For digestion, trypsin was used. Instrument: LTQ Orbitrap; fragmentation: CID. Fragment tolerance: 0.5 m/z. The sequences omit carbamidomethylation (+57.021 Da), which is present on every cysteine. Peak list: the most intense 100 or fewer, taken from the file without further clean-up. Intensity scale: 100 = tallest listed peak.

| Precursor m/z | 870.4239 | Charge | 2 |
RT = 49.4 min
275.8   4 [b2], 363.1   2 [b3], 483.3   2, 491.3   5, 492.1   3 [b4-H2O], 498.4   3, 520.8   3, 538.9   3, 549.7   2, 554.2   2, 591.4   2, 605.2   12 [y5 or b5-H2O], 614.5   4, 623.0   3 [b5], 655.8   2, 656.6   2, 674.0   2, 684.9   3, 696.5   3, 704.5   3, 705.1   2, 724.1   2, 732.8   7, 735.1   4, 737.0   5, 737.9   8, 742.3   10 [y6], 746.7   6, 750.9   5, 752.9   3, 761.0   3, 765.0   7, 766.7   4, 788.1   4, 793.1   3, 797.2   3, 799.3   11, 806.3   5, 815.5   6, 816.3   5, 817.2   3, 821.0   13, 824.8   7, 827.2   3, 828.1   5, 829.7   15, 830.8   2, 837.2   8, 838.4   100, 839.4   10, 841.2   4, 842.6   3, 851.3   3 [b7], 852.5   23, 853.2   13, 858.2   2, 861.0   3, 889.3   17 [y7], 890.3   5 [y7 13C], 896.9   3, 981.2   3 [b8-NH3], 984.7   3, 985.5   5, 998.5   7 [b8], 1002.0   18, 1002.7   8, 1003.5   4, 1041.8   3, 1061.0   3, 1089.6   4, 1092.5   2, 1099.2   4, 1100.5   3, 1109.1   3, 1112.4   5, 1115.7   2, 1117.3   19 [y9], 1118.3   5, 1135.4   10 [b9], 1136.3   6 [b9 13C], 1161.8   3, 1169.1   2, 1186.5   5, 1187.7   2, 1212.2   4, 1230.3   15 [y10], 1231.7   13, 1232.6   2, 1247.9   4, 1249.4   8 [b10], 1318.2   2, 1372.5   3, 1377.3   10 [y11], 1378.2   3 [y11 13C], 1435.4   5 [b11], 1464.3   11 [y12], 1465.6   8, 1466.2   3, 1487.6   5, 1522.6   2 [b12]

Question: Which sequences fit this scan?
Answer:
#1 M[Oxidation]QSFLDIFHNWSAK, 99%

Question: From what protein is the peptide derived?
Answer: Site-specific DNA-methyltransferase (Adenine-specific) (C8U37_101164, A0A2T5IR87), residues 322 to 335.

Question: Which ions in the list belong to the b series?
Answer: b2, b3, b5, b7, b8, b9, b10, b11 and b12.

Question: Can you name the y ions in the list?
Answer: y6, y7, y9, y10, y11 and y12.